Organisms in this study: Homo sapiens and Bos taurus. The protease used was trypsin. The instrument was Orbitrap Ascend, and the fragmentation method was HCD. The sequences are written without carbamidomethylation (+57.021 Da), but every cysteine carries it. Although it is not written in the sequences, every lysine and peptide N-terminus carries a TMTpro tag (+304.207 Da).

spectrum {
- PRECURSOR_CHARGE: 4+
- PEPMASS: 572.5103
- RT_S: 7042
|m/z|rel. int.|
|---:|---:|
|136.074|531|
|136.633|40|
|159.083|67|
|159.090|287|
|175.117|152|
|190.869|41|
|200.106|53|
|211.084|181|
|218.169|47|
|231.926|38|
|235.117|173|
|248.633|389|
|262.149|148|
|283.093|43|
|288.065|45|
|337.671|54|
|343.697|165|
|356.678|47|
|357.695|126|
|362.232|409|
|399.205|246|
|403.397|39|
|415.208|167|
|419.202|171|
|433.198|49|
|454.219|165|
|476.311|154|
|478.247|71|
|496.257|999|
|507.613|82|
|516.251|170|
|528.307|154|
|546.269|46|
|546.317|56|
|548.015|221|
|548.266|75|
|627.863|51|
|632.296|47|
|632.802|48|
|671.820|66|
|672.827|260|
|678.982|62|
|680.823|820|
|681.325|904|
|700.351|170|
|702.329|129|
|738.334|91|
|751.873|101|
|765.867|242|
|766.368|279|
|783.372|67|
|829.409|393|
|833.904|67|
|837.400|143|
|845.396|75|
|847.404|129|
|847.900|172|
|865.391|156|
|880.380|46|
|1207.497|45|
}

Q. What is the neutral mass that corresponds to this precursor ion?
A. 2286.012 Da, which is the difference m/z − 1.00728 multiplied by 4.

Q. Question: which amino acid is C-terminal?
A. Arginine (R).

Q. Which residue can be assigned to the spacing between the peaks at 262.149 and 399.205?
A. Between the peaks lies a gap of 137.056, matching histidine (H), for which the residue mass is 137.059.

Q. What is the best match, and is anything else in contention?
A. GPS(+79.97)WDPFRDWYPHSR
Chance of being right: 99%
Competing matches: none found

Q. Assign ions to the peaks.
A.
136.074 immonium Y
159.090 immonium W
175.117 y1
200.106 y3²⁺
235.117 int(PH)
248.633 y4²⁺
262.149 y2
362.232 b1
399.205 y3
419.202 int(FRD)
454.219 y10³⁺
478.247 y4-H2O
496.257 y4
516.251 int(DPFR)
528.307 b3-H3PO4
548.015 precursor-H3PO4⁴⁺
548.266 precursor-H3PO4⁴⁺+i
632.296 y9²⁺
632.802 y9²⁺+i
671.820 y10-H2O²⁺
672.827 b9-H3PO4²⁺
680.823 y10²⁺
681.325 y10²⁺+i
702.329 int(PFRDW)
738.334 y11²⁺
765.867 b10-H3PO4²⁺
766.368 b10-H3PO4²⁺+i
829.409 b5-H3PO4
845.396 y6
847.404 b11-H3PO4²⁺
847.900 b11-H3PO4²⁺+i
865.391 int(PFRDWY)

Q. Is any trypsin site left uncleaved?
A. Number missed: 1, directly after R8.